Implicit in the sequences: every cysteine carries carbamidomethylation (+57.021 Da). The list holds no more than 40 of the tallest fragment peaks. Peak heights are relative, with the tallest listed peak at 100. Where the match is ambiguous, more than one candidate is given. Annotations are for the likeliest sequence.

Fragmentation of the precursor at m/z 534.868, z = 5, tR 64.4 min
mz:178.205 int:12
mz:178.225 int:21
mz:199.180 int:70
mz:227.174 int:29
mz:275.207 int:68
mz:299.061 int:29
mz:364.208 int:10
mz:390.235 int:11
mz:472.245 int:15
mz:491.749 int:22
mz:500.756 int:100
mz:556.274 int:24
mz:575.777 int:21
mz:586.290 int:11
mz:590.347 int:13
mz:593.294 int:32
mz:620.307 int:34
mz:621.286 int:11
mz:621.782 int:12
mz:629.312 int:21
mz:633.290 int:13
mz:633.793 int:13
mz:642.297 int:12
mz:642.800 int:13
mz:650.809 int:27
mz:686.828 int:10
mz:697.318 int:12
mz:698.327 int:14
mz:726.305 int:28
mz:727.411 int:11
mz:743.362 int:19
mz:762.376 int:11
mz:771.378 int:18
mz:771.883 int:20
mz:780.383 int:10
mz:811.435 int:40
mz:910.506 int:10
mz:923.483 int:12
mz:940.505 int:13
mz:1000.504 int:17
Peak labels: 275.207 [y2] | 390.235 [y3] | 590.347 [y5] | 727.411 [y6] | 364.208 [y6^2+] | 472.245 [y8^2+] | 1000.504 [y9] | 500.756 [y9^2+] | 593.294 [y11^2+] | 650.809 [y12^2+] | 227.174 [b2] | 923.483 [b7] | 629.312 [b10^2+] | 743.362 [b12^2+] | 771.883 [b13^2+] | 491.749 [y9-H2O^2+] | 556.274 [y10-NH3^2+] | 642.297 [y12-NH3^2+] | 620.307 [b10-H2O^2+] | 199.180 [a2] | 642.800 [y12-NH3^2+ M+1]
Rank 1: LIQFHFHW(+3.99)GSLDGQGSEHTVDKK 0.85; another sequence or form 0.15
Molecular formula: C120H176N34O36
Calculated monoisotopic mass: 2669.2986 Da
Matched intensity: 65%
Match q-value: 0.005
Protein match: Carbonic anhydrase 2 (CA2, P00918)
Position in protein: 90-112
Organism: Homo sapiens
Measured neutral mass: 2669.304 Da

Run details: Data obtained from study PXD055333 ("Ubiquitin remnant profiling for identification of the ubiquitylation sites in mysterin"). The sample was obtained from Homo sapiens. Experimental condition: strain: HEK293T; material: cells; genotype: mysterin RZ finger mutant (H4509A) overexpression; extract: K-ε-GG ubiquitin remnant peptide enrichment. Protein cleavage by trypsin. Setup: Orbitrap Fusion Lumos, HCD.